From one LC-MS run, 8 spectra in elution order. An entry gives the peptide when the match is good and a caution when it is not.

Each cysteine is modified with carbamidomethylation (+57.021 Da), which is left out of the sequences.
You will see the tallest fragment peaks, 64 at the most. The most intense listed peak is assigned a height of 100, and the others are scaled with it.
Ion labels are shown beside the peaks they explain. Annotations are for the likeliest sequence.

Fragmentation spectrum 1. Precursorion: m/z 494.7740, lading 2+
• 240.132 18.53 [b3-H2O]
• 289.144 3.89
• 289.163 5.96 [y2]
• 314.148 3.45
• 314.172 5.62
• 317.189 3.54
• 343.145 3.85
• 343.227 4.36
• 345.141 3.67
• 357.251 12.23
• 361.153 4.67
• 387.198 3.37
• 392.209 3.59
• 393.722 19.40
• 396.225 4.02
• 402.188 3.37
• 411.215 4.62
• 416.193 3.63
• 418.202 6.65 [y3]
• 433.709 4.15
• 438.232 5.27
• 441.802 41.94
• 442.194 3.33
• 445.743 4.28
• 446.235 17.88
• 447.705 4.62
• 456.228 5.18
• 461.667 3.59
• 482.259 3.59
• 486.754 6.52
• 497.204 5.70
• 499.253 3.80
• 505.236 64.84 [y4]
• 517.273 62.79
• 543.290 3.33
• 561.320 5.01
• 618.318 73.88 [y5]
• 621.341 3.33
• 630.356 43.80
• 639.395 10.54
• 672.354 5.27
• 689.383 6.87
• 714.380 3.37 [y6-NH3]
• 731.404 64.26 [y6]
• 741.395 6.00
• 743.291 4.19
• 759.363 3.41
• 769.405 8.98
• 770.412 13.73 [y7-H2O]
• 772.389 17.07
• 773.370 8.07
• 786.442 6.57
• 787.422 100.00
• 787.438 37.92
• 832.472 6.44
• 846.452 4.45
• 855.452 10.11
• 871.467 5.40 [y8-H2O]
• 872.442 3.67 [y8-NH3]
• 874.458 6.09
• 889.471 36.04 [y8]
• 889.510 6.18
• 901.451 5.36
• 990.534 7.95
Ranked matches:
* VTGLLSENR - confident, 99%
Probably mixed in: AGMTLAEAAR (2+, m/z 495.75): 361.15 = b4, 446.24 = y4, 517.27 = y5, 630.36 = y6

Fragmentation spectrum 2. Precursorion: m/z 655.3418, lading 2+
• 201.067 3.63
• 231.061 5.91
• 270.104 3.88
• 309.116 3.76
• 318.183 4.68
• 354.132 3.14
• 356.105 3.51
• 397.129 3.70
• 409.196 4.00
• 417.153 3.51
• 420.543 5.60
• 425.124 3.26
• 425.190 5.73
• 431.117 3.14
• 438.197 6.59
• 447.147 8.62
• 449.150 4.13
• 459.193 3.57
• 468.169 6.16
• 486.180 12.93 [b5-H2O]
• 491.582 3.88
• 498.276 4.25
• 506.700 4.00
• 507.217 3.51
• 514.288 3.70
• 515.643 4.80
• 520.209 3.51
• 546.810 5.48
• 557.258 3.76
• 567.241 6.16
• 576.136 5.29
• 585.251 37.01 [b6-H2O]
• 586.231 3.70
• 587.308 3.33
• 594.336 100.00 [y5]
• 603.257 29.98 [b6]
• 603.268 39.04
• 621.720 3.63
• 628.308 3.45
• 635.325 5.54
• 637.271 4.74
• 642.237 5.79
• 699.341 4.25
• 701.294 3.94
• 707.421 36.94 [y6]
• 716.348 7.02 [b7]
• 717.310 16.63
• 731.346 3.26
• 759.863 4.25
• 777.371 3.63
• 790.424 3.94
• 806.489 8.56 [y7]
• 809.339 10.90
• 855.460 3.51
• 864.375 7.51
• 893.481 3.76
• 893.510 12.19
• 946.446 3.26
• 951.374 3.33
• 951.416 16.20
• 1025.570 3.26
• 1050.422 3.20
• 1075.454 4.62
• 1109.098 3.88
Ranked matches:
* DTAESVIPPQPR - fairly confident, 90%

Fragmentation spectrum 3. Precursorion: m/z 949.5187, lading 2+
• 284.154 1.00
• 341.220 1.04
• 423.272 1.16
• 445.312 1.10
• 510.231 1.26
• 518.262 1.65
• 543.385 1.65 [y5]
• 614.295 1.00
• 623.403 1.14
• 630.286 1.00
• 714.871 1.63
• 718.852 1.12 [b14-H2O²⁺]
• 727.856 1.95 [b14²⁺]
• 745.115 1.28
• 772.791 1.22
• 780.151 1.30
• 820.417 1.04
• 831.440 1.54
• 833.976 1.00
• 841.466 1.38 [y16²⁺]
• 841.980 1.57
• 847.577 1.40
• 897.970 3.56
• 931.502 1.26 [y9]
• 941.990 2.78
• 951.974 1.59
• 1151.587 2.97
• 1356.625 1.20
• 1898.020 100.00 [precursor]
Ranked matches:
* TDINGQPIKGESDVALLK - tentative, 60%

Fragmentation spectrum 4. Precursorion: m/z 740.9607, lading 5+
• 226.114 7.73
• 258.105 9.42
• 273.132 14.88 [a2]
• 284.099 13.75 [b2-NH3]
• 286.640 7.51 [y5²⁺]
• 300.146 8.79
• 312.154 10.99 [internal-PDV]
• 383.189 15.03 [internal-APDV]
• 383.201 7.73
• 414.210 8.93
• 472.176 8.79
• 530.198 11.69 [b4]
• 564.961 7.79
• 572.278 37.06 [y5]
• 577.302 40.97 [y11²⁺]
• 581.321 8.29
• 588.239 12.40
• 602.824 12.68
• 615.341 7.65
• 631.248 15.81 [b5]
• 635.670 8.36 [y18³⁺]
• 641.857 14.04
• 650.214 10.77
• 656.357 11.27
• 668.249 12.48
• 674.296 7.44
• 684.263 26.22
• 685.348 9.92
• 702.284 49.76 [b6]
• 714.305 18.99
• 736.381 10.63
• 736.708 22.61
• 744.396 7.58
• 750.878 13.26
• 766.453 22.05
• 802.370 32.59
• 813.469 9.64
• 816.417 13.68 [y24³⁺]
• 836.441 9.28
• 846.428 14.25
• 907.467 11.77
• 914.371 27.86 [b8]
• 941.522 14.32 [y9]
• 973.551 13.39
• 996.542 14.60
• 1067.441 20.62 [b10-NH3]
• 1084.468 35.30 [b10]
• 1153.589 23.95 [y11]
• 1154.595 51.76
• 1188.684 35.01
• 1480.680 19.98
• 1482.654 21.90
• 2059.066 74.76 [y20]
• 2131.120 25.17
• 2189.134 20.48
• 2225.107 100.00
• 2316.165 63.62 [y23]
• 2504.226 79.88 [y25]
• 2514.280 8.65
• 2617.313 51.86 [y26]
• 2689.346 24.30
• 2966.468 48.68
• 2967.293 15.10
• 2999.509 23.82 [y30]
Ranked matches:
* NWNDTAPDVAIGMEGAPGHQASSLKPDGALKPQGDR - fairly confident, 90%

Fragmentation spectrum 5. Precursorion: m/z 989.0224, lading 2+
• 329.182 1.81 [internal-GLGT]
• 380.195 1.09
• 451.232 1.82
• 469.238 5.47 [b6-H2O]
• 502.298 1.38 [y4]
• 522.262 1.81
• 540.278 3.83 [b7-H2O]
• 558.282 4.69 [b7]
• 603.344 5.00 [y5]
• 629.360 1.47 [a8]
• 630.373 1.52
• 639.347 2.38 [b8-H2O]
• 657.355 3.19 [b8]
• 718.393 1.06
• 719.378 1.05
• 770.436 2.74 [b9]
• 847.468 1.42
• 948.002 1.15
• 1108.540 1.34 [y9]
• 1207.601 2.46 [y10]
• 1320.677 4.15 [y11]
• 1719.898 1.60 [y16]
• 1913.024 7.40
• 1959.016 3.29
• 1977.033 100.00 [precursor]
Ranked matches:
* SGLGTAAVIVM[Oxidation]DKDTDLVR - fairly confident, 90%

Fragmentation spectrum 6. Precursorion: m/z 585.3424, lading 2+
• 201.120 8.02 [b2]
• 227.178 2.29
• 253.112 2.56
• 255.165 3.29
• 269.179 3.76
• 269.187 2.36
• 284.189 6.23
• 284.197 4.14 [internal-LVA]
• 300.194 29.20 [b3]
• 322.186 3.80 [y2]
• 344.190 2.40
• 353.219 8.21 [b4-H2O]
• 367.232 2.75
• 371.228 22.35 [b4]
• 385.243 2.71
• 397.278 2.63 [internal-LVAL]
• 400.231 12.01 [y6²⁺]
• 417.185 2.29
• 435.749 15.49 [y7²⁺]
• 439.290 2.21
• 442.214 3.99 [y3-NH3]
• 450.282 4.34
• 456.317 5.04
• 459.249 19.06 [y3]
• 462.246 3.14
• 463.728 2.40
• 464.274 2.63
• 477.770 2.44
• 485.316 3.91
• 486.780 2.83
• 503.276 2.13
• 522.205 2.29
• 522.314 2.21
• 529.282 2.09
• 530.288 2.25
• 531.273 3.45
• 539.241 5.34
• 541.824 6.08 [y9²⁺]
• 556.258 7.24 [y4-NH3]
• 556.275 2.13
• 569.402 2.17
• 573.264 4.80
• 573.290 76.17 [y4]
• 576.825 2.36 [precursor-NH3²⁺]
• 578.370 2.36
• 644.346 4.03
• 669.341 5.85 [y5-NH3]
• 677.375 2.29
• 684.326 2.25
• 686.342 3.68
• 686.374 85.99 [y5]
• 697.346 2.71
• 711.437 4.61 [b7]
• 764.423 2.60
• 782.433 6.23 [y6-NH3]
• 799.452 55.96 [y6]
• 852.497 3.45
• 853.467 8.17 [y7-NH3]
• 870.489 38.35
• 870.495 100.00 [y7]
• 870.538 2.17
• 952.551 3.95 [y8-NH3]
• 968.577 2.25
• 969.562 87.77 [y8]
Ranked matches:
* SLVALINHFR - confident, 99%

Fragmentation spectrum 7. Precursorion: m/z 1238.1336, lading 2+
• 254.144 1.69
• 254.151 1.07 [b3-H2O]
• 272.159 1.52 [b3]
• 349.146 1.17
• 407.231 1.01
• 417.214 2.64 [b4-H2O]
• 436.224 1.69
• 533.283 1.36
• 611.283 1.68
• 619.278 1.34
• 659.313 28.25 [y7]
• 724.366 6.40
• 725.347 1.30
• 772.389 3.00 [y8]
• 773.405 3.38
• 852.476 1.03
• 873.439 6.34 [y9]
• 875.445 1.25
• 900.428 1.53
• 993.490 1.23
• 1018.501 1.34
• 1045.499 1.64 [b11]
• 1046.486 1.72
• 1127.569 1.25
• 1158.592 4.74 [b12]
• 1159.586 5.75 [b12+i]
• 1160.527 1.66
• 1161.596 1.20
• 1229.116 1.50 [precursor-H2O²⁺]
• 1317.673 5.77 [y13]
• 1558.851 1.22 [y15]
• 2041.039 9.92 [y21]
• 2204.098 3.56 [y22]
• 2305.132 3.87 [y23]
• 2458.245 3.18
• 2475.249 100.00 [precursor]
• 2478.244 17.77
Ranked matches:
* AVTYPAADGAQIPAYLTLPAGSDGR - fairly confident, 90%

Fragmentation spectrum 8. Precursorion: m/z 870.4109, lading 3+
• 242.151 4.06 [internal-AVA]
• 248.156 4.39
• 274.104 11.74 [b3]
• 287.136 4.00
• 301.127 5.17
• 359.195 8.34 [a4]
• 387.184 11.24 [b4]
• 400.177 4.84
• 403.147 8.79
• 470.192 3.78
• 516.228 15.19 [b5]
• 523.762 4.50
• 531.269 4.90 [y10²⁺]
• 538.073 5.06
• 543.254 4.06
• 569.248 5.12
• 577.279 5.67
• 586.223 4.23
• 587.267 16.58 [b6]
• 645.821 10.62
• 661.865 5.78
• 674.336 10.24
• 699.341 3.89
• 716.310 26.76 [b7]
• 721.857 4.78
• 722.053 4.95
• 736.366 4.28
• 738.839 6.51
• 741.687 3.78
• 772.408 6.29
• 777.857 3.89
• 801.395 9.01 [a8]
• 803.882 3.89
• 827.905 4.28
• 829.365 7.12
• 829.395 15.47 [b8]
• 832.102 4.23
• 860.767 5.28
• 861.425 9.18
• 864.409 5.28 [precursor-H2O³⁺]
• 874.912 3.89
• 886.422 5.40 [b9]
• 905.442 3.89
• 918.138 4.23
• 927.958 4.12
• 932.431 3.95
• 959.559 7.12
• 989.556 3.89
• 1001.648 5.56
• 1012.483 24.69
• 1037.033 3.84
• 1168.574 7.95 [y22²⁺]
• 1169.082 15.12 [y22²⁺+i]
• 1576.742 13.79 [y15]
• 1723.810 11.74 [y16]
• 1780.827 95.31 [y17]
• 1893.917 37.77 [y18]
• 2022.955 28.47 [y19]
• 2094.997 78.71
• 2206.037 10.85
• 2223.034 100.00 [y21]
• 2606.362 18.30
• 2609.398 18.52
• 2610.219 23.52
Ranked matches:
* SDAIEAELGFTEGPMIHADDLAVAH - fairly confident, 90%

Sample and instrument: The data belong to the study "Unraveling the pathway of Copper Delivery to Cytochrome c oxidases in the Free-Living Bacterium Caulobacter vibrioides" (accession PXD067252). The specimen is from Caulobacter vibrioides NA1000. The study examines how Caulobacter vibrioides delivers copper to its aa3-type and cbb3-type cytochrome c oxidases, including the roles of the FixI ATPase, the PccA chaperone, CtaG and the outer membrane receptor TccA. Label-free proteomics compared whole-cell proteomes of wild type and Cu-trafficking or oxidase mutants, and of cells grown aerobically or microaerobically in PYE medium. Recorded for this sample: strain: NA1000; material: whole cells. Digest: trypsin. Which instrument? timsTOF Pro.